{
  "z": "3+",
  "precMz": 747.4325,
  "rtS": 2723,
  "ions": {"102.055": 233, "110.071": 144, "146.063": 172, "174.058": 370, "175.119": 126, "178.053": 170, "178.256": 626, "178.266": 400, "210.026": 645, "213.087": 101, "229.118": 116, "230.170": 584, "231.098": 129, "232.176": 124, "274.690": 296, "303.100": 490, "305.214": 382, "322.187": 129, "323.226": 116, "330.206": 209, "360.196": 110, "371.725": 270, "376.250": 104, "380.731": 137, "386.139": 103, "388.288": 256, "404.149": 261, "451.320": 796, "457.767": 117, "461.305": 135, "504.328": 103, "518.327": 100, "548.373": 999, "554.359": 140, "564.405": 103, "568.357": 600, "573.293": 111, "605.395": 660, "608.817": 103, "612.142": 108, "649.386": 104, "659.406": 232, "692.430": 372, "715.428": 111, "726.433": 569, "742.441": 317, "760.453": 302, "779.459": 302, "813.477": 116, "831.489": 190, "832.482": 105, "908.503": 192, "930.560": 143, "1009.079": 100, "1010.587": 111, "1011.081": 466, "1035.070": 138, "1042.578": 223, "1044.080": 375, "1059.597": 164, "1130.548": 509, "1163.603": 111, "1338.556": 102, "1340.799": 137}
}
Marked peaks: 102.055 [immonium E], 305.214 [cleaved tag], 376.250 [b1], 451.320 [y1], 518.327 [b3], 715.428 [y3], 742.441 [b5-H2O], 760.453 [b5], 813.477 [b6-H2O], 831.489 [b6]
Possible identities:
1) [TMTpro]-AAALEAM[Oxidation]K[TMTpro]DYTK[TMTpro] [90%]
Mods: a TMTpro tag on the N-terminus, oxidation on M7, a TMTpro tag on K8 and a TMTpro tag on K12; Theoretical neutral mass: 2239.2704 Da; Matched intensity: 16%; Backbone bonds with an ion: 6 of 11; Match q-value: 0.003; Protein: Stress-induced-phosphoprotein 1 (Stip1, Q60864); Taxon: Mus musculus; Neutral mass: 2239.276 Da; Stretches of unproven order: L4-E5, M7-D9, Y10-T11

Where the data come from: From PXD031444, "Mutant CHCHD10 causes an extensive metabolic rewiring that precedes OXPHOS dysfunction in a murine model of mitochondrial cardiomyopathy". Biological source: Mus musculus. Sample details: material: heart. The protease used was trypsin. MS2 spectra: HCD, acquired on Orbitrap Fusion Lumos.